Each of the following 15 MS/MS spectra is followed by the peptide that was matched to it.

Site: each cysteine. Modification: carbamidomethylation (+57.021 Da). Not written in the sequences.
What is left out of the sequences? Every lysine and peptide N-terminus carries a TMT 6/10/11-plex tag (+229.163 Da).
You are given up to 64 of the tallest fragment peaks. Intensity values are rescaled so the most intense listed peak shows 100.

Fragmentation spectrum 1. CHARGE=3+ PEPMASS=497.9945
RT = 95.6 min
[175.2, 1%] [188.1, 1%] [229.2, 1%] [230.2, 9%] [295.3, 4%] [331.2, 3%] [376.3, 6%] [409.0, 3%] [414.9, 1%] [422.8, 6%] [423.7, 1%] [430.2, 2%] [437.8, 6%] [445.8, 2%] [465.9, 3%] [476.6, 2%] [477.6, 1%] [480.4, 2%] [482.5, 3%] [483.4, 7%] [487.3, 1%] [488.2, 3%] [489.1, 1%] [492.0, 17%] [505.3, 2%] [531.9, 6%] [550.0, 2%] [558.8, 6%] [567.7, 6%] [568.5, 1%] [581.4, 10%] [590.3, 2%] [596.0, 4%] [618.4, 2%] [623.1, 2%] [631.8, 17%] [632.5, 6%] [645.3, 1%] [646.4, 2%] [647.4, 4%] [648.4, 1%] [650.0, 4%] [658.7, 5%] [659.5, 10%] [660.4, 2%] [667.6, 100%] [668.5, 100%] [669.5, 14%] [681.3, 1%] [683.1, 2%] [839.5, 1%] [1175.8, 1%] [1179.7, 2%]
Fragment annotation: 376.3 y1; 618.4 y3; 531.9 y5++; 581.4 y6++; 331.2 b1; 437.8 b4++; 558.8 b6++; 550.0 b6-H2O++; 492.0 prec-H2O+++
Call: TVSKLEK
Probability: 0.90
Protein's organism: Rattus norvegicus

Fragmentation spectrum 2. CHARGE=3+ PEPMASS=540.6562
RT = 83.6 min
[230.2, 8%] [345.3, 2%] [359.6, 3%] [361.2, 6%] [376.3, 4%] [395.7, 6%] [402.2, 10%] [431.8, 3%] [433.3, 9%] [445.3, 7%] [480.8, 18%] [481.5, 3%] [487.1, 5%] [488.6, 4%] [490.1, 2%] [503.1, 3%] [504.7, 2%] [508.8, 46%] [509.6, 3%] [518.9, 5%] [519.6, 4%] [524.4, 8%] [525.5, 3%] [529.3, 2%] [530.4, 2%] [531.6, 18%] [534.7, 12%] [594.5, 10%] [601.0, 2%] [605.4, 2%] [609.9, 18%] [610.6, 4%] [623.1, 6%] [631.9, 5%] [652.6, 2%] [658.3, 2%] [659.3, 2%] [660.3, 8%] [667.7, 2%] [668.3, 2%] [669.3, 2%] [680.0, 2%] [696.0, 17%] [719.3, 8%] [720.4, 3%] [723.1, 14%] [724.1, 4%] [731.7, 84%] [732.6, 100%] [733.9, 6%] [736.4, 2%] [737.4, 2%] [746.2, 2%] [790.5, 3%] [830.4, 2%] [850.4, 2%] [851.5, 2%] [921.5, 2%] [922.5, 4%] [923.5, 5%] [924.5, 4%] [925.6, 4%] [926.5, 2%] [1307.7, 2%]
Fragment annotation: 376.3 y1; 433.3 y2; 790.5 y3; 480.8 y5++; 609.9 y7++; 667.7 y8++; 402.2 b2; 531.6 b3; 660.3 b4; 731.7 b5; 830.4 b6; 594.5 b7++; 623.1 b8++; 534.7 prec-H2O+++
Call: GDEEAVKGK
Probability: 0.99
Protein's organism: Rattus norvegicus

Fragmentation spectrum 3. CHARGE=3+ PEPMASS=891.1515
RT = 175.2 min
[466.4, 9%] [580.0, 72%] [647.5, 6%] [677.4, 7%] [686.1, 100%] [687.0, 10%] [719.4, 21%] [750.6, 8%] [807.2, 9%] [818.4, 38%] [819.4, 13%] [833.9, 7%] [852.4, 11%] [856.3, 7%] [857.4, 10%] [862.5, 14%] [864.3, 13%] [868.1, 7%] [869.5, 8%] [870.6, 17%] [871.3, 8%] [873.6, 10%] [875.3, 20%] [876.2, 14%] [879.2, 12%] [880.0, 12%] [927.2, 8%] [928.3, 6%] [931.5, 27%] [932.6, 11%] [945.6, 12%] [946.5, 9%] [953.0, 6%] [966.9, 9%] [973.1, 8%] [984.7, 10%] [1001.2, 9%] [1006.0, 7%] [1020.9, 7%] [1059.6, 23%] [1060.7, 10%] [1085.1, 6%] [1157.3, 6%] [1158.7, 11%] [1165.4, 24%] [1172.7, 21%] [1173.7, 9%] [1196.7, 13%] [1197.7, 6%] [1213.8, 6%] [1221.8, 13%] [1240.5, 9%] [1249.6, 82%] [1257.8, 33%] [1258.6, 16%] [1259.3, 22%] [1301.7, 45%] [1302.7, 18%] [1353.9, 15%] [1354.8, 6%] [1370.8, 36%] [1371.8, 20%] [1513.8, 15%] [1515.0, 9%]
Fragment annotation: 647.5 y3; 945.6 y6; 1158.7 y8; 580.0 y8++; 1370.8 y10; 686.1 y10++; 750.6 y11++; 807.2 y12++; 871.3 y13++; 1085.1 y17++; 1165.4 y18++; 719.4 b4; 818.4 b5; 931.5 b6; 1059.6 b7; 1172.7 b8; 1301.7 b9; 1513.8 b11; 1249.6 b18++; 819.4 b5 13C; 932.6 b6 13C; 946.5 y6 13C; 1060.7 b7 13C; 1173.7 b8 13C; 1302.7 b9 13C; 1371.8 y10 13C; 1515.0 b11 13C
Call: ICSEVLQLEPDNVNALKDR
Probability: 0.99
Protein's organism: Rattus norvegicus

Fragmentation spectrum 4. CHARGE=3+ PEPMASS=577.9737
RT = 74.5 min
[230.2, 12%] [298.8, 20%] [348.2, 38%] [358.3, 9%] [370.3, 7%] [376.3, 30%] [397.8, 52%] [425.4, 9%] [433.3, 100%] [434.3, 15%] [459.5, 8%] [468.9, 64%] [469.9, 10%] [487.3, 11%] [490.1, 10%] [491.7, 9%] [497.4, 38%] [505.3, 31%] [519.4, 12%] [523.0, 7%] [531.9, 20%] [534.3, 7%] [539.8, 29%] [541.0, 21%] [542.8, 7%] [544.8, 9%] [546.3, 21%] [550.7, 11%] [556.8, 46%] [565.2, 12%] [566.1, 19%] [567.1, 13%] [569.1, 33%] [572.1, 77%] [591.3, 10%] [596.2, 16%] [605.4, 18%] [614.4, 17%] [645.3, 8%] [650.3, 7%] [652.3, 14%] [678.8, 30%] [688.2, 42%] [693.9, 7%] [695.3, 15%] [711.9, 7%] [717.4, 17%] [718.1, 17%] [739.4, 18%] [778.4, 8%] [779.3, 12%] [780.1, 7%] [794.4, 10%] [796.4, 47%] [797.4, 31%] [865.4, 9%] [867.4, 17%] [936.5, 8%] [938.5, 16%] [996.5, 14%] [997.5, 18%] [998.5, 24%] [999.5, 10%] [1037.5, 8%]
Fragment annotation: 376.3 y1; 505.3 y2; 652.3 y3; 739.4 y4; 370.3 y4++; 796.4 y5; 867.4 y6; 938.5 y7; 1037.5 y8; 519.4 y8++; 569.1 y9++; 596.2 b3; 298.8 b3++; 695.3 b4; 348.2 b4++; 794.4 b5; 397.8 b5++; 865.4 b6; 433.3 b6++; 936.5 b7; 468.9 b7++; 497.4 b8++; 614.4 b10++; 678.8 b11++; 358.3 y1-H2O; 487.3 y2-H2O; 778.4 y5-H2O; 779.3 y5-NH3; 531.9 b9-H2O++; 605.4 b10-H2O++; 572.1 prec-H2O+++; 797.4 y5 13C
Call: DNHVVAAGSM(ox)EK
Probability: 0.99
Protein's organism: Rattus norvegicus

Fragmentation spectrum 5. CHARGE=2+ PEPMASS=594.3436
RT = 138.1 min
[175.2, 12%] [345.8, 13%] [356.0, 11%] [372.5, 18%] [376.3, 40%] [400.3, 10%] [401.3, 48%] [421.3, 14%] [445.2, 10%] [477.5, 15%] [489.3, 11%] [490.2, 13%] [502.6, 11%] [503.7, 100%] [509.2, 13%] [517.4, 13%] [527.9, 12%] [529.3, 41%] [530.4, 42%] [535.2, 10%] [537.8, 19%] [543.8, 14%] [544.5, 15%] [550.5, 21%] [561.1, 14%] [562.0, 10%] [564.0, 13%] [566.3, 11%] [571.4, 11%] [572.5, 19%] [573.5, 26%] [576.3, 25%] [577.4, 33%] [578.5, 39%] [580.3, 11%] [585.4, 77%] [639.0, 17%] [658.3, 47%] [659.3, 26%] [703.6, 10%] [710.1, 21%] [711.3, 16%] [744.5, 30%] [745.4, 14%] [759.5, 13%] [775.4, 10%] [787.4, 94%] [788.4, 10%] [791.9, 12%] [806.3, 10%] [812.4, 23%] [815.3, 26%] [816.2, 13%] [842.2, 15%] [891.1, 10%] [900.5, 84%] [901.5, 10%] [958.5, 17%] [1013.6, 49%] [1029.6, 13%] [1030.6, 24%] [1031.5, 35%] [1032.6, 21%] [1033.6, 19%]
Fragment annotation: 175.2 y1; 401.3 y3; 530.4 y4; 659.3 y5; 788.4 y6; 901.5 y7; 400.3 b2; 529.3 b3; 658.3 b4; 787.4 b5; 900.5 b6; 1013.6 b7; 585.4 prec-H2O++
Call: GLEEELLR
Probability: 0.99
Protein's organism: Rattus norvegicus

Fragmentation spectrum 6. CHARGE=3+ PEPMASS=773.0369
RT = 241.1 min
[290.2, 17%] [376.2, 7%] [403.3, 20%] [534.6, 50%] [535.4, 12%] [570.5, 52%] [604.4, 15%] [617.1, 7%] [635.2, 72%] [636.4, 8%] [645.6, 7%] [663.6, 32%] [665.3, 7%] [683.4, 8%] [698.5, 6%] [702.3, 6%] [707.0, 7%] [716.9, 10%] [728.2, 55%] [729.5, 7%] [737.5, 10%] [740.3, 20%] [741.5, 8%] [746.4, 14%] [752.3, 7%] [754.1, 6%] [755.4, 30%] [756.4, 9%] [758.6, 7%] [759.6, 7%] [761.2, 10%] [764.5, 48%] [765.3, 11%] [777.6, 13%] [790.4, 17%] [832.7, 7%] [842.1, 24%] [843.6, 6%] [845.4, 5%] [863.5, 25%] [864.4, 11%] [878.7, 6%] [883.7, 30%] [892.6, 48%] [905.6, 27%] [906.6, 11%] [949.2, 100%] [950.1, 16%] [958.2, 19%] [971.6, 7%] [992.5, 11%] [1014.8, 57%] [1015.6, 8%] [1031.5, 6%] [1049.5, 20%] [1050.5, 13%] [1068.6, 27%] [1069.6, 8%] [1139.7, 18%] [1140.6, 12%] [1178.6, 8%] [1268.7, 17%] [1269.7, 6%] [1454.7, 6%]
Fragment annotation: 290.2 y2; 403.3 y3; 764.5 y6; 863.5 y7; 992.5 y8; 1049.5 y9; 1178.6 y10; 707.0 y12++; 604.4 b3; 790.4 b4; 905.6 b5; 1068.6 b6; 1139.7 b7; 570.5 b7++; 1268.7 b8; 635.2 b8++; 663.6 b9++; 1454.7 b10; 728.2 b10++; 777.6 b11++; 842.1 b12++; 892.6 b13++; 958.2 b14++; 1014.8 b15++; 746.4 y6-H2O; 845.4 y7-H2O; 1031.5 y9-H2O; 755.4 y13-H2O++; 883.7 b13-H2O++; 949.2 b14-H2O++; 765.3 y6 13C; 864.4 y7 13C; 906.6 b5 13C; 1050.5 y9 13C; 1069.6 b6 13C; 1140.6 b7 13C; 1269.7 b8 13C
Call: FQVWDYAEGEVETMLDR
Probability: 0.99
Protein's organism: Rattus norvegicus

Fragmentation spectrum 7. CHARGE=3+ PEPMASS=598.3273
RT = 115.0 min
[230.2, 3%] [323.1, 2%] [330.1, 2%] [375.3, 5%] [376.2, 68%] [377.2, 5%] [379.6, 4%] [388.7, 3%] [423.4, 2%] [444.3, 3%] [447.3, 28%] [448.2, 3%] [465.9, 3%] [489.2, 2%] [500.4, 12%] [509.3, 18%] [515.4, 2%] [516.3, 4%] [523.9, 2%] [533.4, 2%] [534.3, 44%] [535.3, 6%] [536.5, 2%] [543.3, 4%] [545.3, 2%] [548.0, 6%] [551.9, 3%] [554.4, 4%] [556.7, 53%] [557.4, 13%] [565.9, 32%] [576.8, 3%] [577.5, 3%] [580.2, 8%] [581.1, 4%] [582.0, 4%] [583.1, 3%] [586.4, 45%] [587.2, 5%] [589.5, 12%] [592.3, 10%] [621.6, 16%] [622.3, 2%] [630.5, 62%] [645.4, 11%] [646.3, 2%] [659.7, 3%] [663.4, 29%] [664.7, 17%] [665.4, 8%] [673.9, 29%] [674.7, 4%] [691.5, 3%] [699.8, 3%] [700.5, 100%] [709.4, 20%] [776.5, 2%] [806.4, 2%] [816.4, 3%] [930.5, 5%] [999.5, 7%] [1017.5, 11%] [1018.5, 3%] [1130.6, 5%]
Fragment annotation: 376.2 y1; 447.3 y2; 534.3 y3; 663.4 y4; 776.5 y5; 489.2 y7++; 816.4 b5; 930.5 b6; 465.9 b6++; 1017.5 b7; 509.3 b7++; 1130.6 b8; 565.9 b8++; 630.5 b9++; 673.9 b10++; 709.4 b11++; 516.3 y3-H2O; 645.4 y4-H2O; 500.4 b7-H2O++; 556.7 b8-H2O++; 621.6 b9-H2O++; 700.5 b11-H2O++; 444.3 a2; 592.3 prec-H2O+++; 377.2 y1 13C; 448.2 y2 13C; 535.3 y3 13C; 646.3 y4-H2O 13C; 1018.5 b7 13C
Call: IETNENSLESAK
Probability: 0.99
Protein's organism: Rattus norvegicus

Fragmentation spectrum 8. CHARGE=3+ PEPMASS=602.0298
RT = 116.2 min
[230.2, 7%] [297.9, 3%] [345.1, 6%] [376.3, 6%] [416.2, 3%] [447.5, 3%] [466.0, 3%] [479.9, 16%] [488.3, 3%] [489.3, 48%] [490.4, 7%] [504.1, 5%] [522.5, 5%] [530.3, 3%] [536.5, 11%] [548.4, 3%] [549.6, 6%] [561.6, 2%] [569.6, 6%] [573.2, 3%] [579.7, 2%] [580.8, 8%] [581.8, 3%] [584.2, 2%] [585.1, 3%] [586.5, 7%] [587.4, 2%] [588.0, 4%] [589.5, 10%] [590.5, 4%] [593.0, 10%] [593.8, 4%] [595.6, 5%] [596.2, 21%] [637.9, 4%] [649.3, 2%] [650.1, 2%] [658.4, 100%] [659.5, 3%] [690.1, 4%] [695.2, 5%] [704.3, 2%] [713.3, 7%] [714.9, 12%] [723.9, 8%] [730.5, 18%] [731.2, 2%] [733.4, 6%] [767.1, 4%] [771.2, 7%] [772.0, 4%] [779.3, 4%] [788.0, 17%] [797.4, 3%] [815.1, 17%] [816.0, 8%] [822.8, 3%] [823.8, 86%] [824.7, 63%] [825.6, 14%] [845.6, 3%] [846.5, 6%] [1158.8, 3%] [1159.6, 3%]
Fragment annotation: 376.3 y1; 489.3 y2; 733.4 y4; 846.5 y5; 637.9 y7++; 730.5 y9++; 345.1 b1; 416.2 b2; 530.3 b3; 479.9 b5++; 536.5 b6++; 658.4 b8++; 714.9 b9++; 596.2 prec-H2O+++; 490.4 y2 13C
Call: DANAKLEDLK
Probability: 0.99

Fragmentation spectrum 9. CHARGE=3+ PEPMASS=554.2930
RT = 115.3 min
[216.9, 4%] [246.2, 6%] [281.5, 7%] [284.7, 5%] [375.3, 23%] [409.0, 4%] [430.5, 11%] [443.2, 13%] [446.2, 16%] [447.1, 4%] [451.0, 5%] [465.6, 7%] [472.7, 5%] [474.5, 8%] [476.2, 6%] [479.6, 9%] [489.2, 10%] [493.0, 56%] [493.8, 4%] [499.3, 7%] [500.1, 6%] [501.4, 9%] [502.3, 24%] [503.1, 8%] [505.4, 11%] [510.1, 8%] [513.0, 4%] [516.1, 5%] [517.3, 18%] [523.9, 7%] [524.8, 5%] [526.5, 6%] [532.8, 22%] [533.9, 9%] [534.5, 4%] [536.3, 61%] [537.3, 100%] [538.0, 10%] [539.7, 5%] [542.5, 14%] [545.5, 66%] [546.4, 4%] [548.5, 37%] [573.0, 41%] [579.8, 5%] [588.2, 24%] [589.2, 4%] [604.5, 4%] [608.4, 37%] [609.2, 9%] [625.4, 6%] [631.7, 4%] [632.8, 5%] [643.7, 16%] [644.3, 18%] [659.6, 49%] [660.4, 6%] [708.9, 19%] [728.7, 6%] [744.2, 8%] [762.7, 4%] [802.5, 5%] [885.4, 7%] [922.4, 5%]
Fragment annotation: 246.2 y2; 375.3 y3; 446.2 y4; 517.3 y5; 588.2 y6; 659.6 y7; 430.5 y9++; 501.4 y11++; 802.5 b6; 537.3 b9++; 573.0 b10++; 608.4 b11++; 499.3 y5-H2O; 443.2 b7-H2O++; 493.0 b8-H2O++; 643.7 b12++ or y14-NH3++; 548.5 prec-H2O+++; 447.1 y4 13C; 589.2 y6 13C
Call: EATEAATVAAAAEAR
Probability: 0.99
Protein's organism: Rattus norvegicus

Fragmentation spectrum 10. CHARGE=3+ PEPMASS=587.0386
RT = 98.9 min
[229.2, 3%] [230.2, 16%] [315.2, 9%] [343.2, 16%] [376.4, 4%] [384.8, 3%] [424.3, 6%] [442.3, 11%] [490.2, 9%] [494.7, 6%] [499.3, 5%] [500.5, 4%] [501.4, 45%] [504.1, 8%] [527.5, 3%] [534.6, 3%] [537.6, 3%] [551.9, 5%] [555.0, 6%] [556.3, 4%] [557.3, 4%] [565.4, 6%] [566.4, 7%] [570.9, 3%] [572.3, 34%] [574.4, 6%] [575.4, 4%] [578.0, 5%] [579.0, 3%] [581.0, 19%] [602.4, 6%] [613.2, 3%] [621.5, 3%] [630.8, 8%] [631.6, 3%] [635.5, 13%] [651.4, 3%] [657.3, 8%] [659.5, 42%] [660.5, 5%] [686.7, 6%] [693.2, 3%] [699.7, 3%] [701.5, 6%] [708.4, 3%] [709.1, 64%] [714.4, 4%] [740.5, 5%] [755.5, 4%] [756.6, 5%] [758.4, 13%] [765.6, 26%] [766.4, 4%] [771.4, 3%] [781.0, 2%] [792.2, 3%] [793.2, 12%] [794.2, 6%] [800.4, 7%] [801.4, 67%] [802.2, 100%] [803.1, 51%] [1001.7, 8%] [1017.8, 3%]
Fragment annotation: 376.4 y1; 490.2 y3; 1001.7 y6; 501.4 y6++; 551.9 y7++; 602.4 y8++; 630.8 y9++; 659.5 y10++; 709.1 y11++; 343.2 b1; 442.3 b2; 499.3 b3; 556.3 b4; 657.3 b5; 758.4 b6; 635.5 b9++; 315.2 a1; 581.0 prec-H2O+++
Call: LVGGTTPGKGGK
Probability: 0.99
Protein's organism: Rattus norvegicus

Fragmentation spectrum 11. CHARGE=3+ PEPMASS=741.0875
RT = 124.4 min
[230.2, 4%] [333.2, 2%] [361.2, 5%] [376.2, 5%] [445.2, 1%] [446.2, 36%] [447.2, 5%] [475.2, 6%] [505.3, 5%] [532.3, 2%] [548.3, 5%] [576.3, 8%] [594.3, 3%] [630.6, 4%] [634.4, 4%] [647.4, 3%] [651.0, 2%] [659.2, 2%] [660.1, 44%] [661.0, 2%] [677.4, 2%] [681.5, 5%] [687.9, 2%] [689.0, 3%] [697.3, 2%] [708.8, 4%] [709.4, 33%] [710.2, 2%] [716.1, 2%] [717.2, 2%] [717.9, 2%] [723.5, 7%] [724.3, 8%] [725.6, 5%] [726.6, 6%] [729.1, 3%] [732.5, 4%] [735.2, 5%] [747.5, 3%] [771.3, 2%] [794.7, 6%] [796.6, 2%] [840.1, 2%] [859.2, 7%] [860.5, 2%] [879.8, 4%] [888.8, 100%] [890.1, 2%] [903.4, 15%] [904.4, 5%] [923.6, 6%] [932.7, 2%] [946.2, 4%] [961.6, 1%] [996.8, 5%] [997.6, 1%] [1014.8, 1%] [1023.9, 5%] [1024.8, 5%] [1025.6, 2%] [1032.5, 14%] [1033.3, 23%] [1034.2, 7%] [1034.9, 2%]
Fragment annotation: 376.2 y1; 505.3 y2; 634.4 y3; 747.5 y4; 860.5 y5; 660.1 y7++; 796.6 y10++; 888.8 y12++; 946.2 y13++; 446.2 b2; 903.4 b7; 681.5 b9++; 794.7 b11++; 859.2 b12++; 923.6 b13++; 447.2 b2 13C; 904.4 b7 13C
Call: TDPSSADKTLLEEK
Probability: 0.99
Protein's organism: Rattus norvegicus

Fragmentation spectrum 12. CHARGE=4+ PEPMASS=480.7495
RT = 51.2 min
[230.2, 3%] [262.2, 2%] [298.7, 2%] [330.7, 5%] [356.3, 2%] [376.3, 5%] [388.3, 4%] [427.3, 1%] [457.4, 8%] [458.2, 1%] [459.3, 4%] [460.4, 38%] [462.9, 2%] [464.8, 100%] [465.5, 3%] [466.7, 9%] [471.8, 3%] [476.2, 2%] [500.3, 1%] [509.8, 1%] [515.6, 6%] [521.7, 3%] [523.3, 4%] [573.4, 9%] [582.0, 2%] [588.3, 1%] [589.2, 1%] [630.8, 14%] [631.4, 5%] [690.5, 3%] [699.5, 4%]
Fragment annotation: 376.3 y1; 523.3 y2; 330.7 y3++; 388.3 y4++; 573.4 b7++; 630.8 b8++; 699.5 b9++; 466.7 b9+++
Call: NRQPQYEDHM(ox)K
Probability: 0.99

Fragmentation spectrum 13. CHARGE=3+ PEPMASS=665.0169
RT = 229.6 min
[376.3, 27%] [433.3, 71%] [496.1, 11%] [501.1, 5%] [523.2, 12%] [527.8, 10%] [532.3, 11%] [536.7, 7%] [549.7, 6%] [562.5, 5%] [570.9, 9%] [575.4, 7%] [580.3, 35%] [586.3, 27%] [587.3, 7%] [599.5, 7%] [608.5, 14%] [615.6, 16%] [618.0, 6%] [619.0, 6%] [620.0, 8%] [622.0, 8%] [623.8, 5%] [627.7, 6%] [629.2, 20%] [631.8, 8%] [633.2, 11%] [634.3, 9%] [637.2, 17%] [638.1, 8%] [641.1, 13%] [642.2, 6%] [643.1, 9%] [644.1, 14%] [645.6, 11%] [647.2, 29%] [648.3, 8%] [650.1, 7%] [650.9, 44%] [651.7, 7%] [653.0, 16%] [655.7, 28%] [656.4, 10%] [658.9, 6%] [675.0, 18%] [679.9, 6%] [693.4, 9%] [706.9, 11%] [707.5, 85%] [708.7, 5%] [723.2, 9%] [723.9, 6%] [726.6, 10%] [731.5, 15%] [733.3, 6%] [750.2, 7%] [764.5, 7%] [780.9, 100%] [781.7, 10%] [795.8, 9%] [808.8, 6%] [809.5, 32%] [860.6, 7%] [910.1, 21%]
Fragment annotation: 532.3 y4; 575.4 y9++; 629.2 b4; 675.0 b10++; 731.5 b11++; 795.8 b12++; 860.6 b13++; 910.1 b14++
Call: SALQSQFEDLLEEVR
Probability: 0.90

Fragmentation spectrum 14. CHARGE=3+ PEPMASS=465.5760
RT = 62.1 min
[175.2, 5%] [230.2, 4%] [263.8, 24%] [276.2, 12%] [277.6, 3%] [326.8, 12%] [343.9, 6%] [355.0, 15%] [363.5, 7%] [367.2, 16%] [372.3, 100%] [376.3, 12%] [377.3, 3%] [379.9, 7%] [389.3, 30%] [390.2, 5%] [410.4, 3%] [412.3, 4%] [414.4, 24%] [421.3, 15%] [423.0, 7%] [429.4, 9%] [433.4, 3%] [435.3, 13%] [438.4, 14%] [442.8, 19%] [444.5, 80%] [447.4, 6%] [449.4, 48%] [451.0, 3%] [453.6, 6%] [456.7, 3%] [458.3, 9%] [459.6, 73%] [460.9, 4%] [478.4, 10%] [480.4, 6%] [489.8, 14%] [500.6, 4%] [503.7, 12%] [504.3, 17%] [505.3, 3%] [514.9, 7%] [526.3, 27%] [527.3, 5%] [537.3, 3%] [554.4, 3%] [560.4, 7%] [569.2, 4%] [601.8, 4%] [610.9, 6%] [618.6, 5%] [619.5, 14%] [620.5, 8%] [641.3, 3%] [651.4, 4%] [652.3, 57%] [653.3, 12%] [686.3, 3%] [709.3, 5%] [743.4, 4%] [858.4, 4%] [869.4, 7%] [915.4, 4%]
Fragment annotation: 175.2 y1; 276.2 y2; 389.3 y3; 526.3 y4; 263.8 y4++; 686.3 y5; 743.4 y6; 372.3 y6++; 858.4 y7; 915.4 y8; 458.3 y8++; 514.9 y9++; 367.2 b1; 480.4 b2; 537.3 b3; 652.3 b4; 326.8 b4++; 709.3 b5; 355.0 b5++; 869.4 b6; 435.3 b6++; 503.7 b7++; 560.4 b8++; 610.9 b9++; 449.4 y8-H2O++; 459.6 prec-H2O+++; 390.2 y3 13C; 527.3 y4 13C; 653.3 b4 13C
Call: HIGDGCHLTR
Probability: 0.99
Protein's organism: Rattus norvegicus

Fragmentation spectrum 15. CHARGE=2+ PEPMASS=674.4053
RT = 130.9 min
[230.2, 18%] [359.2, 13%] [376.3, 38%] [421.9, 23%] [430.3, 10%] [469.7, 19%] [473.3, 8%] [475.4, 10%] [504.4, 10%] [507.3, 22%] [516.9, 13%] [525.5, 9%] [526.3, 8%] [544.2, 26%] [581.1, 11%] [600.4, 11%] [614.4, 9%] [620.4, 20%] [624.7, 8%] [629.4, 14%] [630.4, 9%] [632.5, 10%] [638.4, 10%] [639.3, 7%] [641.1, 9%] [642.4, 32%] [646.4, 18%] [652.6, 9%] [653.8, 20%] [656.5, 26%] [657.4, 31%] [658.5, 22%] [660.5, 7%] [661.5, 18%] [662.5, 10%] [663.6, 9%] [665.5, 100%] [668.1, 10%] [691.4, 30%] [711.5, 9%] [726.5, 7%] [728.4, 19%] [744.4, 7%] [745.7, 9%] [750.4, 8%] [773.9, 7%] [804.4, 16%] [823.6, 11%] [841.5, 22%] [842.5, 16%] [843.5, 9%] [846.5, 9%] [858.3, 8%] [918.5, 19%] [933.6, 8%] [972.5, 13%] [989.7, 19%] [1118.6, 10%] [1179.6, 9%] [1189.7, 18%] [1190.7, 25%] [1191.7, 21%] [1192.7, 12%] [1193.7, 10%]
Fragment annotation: 376.3 y1; 507.3 y2; 620.4 y3; 691.4 y4; 804.4 y5; 918.5 y6; 989.7 y7; 359.2 b1; 430.3 b2; 544.2 b3; 657.4 b4; 728.4 b5; 841.5 b6; 972.5 b7; 665.5 prec-H2O++
Call: EANIALMK
Probability: 0.99
Protein's organism: Rattus norvegicus

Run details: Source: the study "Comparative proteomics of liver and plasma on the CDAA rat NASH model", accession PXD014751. The sample was obtained from Rattus norvegicus. Digest: trypsin. MS2 spectra: CID, acquired on Orbitrap Fusion Lumos. Expect fragment mass errors of up to 0.5 m/z.